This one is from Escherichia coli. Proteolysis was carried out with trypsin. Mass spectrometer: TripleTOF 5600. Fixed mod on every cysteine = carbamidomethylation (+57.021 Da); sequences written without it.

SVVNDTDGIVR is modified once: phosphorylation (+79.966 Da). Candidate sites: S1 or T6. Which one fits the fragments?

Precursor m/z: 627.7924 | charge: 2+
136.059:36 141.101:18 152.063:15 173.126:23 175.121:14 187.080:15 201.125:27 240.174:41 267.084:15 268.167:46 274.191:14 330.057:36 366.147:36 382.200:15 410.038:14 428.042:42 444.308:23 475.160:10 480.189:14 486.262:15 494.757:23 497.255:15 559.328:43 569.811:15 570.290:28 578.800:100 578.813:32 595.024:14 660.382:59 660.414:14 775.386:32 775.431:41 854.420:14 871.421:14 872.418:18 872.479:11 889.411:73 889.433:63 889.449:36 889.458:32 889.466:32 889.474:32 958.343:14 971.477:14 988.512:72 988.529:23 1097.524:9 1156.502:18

A modification at S1 accounts for y6 at 660.382, y8 at 889.433 and y9 at 988.512, whereas one at T6 does not. The site is S1, and the peptide is written S[Phospho]VVNDTDGIVR.

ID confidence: very high, 99%
Matched peaks: 175.121: y1 | 268.167: b3-H3PO4 | 274.191: y2 | 366.147: b3 | 480.189: b4 | 494.757: y9 2+ | 559.328: y5 | 578.800: p-H3PO4 2+ | 660.382: y6 | 775.386: y7 | 871.421: y8-H2O | 872.418: y8-NH3 | 889.433: y8 | 971.477: y9-NH3 | 988.512: y9